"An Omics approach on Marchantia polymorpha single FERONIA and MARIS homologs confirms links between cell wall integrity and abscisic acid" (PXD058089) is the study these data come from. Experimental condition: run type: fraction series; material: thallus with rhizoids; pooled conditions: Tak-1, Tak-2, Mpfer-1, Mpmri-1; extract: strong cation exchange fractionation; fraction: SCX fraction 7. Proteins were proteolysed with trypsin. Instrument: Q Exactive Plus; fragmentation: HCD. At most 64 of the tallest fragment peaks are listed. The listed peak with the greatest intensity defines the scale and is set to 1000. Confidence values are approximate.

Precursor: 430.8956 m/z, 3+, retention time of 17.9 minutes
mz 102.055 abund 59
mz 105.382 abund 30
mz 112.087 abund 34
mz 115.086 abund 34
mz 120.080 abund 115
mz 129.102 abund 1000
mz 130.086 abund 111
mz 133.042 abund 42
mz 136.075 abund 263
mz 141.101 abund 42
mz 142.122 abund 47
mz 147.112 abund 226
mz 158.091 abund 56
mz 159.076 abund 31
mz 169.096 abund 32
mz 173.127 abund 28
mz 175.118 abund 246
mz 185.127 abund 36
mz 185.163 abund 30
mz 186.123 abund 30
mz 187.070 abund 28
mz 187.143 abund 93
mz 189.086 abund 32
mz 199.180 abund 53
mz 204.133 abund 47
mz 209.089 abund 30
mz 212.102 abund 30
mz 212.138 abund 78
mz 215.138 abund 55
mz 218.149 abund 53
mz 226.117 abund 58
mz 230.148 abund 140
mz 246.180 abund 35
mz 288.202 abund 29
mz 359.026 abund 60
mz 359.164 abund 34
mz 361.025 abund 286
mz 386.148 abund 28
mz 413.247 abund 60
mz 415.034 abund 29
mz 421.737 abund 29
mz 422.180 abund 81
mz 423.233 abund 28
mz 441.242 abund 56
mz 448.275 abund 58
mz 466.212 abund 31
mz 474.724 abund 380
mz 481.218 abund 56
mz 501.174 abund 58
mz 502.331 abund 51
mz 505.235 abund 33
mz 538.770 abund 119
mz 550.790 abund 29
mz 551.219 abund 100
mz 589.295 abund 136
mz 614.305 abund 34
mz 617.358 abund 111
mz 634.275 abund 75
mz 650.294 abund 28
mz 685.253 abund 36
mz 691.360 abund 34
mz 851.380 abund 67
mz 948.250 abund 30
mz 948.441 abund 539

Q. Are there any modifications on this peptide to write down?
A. Yes. Reportable: carbamidomethylation on C5.

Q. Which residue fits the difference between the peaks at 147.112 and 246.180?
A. With a residue mass of 99.068, valine (V) matches the gap of 99.068.

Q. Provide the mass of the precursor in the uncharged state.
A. Evaluating 3 × (m/z − 1.00728) gives 1289.665 Da.

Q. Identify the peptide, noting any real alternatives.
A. ITKPC(+57.02)QDTTVK
Posterior probability: 0.99
Runners-up: none found

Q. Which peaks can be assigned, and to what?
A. y1-H2O 129.102, y1-NH3 130.086, imm. C(cam) 133.042, y1 147.112, a2 187.143, b2 215.138, y2 246.180, internal-PC(+57.02)Q 386.148, y4 448.275, y8-NH3 2+ 466.212, y8 2+ 474.724, internal-PC(+57.02)QD 501.174, y9 2+ 538.770, y10 2+ 589.295, y6 691.360, y8 948.441